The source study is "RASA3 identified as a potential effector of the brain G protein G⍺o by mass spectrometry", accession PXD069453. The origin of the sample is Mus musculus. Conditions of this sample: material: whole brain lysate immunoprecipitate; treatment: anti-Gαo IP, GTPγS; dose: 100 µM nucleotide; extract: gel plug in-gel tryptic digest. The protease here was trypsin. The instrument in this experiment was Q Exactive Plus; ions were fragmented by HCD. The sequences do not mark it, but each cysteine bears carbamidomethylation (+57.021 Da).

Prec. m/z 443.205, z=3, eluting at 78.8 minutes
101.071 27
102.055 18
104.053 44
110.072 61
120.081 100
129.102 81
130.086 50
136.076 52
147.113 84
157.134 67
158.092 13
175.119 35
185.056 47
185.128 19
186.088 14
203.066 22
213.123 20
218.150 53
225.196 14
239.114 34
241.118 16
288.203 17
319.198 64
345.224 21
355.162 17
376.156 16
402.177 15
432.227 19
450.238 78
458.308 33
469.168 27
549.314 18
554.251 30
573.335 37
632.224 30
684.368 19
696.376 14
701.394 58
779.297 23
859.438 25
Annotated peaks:
m/z 147.113: y1
m/z 218.150: y2
m/z 319.198: y3
m/z 450.238: y4
m/z 696.376: y6
m/z 859.438: y7
m/z 469.168: b4
m/z 779.297: b6
m/z 129.102: y1-H2O
m/z 130.086: y1-NH3
m/z 432.227: y4-H2O
m/z 203.066: a2
m/z 239.114: int TH
m/z 402.177: int THY
m/z 104.053: imm(M)
m/z 110.072: imm(H)
m/z 120.081: imm(F)
m/z 136.076: imm(Y)
Rank 1: DDTHYFVMTAK
Posterior probability: 99%
Calculated monoisotopic mass: 1326.5914 Da | Share of listed intensity explained: 59% | Source protein: [F-actin]-monooxygenase MICAL3 (Mical3, Q8CJ19) | Protein's organism: Mus musculus | Measured neutral mass: 1326.593 Da | Stretches of unproven order: D1-H4
Likely interfering peptide: ALQDLGLR, charge 2, m/z 443.26; its peaks: y1 175.119, b2 185.128, y2 288.203, y3 345.224, y4 458.308, y5 573.335, y6 701.394